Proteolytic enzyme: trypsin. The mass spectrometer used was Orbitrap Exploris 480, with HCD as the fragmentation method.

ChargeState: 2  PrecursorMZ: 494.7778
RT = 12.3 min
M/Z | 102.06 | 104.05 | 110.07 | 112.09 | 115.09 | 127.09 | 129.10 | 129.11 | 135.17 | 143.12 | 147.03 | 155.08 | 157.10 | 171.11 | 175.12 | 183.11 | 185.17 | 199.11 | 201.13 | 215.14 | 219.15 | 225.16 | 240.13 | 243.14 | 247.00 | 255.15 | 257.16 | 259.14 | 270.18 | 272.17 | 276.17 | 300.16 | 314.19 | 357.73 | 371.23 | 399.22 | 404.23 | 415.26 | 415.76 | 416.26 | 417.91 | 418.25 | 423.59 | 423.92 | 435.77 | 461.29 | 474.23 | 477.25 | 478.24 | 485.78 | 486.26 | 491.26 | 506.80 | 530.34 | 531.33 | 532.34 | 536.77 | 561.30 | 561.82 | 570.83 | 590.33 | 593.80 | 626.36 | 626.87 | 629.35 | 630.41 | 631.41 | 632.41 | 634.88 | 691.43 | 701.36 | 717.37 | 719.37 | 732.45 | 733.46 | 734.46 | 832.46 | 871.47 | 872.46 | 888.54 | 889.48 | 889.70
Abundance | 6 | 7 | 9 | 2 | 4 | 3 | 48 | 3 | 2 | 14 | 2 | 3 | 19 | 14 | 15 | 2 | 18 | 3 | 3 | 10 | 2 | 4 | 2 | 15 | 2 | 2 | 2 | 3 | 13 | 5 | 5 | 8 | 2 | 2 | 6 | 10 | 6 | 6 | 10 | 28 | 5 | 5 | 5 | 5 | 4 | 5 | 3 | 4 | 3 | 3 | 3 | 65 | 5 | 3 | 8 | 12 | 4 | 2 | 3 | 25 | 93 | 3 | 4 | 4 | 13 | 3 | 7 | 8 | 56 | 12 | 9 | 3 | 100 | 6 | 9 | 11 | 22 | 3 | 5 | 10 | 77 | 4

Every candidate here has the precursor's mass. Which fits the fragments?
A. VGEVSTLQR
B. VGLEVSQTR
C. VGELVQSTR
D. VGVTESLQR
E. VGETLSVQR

B; VGLEVSQTR.

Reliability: 0.99
Labelled peaks: 175.12 = y(1)+, 276.17 = y(2)+, 404.23 = y(3)+, 491.26 = y(4)+, 590.33 = y(5)+, 719.37 = y(6)+, 832.46 = y(7)+, 889.48 = y(8)+, 157.10 = b(2)+, 270.18 = b(3)+, 399.22 = b(4)+, 259.14 = y(2)-NH3+, 474.23 = y(4)-NH3+, 701.36 = y(6)-H2O+, 871.47 = y(8)-H2O+, 872.46 = y(8)-NH3+, 129.10 = a(2)+, 371.23 = a(4)+, 485.78 = p-H2O++, 486.26 = p-NH3++, 143.12 = internal-GL-CO, 171.11 = internal-GL, 215.14 = internal-LE-CO, 243.14 = internal-LE, 300.16 = internal-GLE, 102.06 = imm. E, 112.09 = imm. R-NH3, 129.11 = imm. R